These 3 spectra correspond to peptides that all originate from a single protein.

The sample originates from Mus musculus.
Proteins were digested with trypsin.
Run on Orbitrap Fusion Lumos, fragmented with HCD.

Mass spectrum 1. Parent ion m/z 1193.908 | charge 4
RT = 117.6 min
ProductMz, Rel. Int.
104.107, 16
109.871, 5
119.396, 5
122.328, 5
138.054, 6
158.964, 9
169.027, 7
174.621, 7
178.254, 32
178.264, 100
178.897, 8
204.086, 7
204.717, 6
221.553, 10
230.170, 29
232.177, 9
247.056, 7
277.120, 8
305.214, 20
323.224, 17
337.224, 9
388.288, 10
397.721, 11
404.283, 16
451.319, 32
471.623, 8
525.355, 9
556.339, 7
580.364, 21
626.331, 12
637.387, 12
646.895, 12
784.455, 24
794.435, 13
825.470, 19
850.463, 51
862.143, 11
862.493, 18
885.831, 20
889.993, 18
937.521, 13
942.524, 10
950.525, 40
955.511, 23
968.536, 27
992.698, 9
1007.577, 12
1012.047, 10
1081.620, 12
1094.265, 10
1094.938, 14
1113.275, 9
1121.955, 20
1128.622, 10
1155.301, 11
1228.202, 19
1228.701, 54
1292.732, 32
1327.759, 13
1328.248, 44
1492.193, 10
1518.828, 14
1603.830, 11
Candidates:
* [TMTpro]-VNVK[TMTpro]NEEIDEMIK[TMTpro]EAPGPINFTVFLTM[Oxidation]FGEK[TMTpro] | almost certain
Ion assignments: y1 451.32, y2 580.36, y3 637.39, y4 784.46, b1 404.28, b4++ 525.36, b6++ 646.90, b9++ 825.47, b10++ 889.99, b11++ 955.51, b12++ 1012.05, b13++ 1228.20, b14++ 1292.73, b14+++ 862.14, b15++ 1328.25, b15+++ 885.83, b21+++ 1094.27, y6-CH4SO 968.54, y7-CH4SO 1081.62, y9-CH4SO 1327.76, int(PGPINF) 626.33, tag ion 305.21, b13++ M+1 1228.70

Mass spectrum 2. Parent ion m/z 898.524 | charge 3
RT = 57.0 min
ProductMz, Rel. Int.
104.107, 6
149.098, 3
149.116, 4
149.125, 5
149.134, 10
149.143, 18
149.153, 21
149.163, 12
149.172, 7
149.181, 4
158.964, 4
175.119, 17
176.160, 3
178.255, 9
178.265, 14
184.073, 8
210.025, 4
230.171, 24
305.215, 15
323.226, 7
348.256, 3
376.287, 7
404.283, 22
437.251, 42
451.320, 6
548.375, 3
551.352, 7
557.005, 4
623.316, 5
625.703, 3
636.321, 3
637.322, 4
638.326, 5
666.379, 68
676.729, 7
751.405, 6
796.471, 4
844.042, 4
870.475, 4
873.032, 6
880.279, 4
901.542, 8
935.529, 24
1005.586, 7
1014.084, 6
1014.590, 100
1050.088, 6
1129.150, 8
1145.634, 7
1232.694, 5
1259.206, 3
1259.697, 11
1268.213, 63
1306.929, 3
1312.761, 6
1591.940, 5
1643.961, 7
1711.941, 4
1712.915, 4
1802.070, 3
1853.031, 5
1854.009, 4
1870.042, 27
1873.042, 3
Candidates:
* [TMTpro]-VFDPEGK[TMTpro]GSLK[TMTpro]ADYVR | almost certain
Ion assignments: y1 175.12, y3 437.25, y5 623.32, y9 1312.76, y10++ 873.03, y11 1802.07, y11++ 901.54, y13++ 1014.59, y13+++ 676.73, y15++ 1145.63, b1 404.28, b2 551.35, b3 666.38, b13++ 1129.15, y13-H2O++ 1005.59, a1 376.29, tag ion 305.22

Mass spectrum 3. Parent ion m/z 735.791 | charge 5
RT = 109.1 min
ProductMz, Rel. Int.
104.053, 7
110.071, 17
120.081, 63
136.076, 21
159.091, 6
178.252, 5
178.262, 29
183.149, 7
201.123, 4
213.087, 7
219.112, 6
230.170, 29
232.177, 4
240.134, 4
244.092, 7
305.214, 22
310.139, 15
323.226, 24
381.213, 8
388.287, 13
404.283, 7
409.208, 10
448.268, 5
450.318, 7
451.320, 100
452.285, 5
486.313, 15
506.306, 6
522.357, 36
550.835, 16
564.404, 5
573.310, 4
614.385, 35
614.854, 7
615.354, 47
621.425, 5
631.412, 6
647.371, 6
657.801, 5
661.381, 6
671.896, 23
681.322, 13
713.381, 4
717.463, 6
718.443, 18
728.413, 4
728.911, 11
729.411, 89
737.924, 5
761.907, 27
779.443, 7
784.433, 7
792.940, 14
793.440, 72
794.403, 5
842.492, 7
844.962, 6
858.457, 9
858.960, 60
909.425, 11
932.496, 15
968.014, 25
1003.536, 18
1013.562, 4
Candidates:
* [TMTpro]-FSK[TMTpro]EEIDQMFAAFPPDVTGNLDYK[TMTpro] | almost certain
Ion assignments: y1 451.32, y2 614.39, y3 729.41, y4 842.49, y6 1013.56, y10++ 713.38, y11++ 761.91, b1 452.29, b3++ 486.31, b4++ 550.84, b5++ 615.35, b6++ 671.90, b8++ 793.44, b9++ 858.96, b10++ 932.50, b11++ 968.01, b12++ 1003.54, b8-H2O++ 784.43, int(VT) 201.12, int(PD) 213.09, int(FA) 219.11, int(DQ) 244.09, int(PPD) 310.14, int(PPDV) 409.21, imm(M) 104.05, imm(F) 120.08, imm(Y) 136.08, tag ion 305.21

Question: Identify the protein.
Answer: Myosin regulatory light chain 2, ventricular/cardiac muscle isoform (Myl2, P51667).

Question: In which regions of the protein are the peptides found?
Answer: VNVKNEEIDEMIKEAPGPINFTVFLTMFGEK (59-89), VFDPEGKGSLKADYVR (105-120), FSKEEIDQMFAAFPPDVTGNLDYK (130-153).

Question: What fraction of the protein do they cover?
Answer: 71 of 166 residues, which is 43%.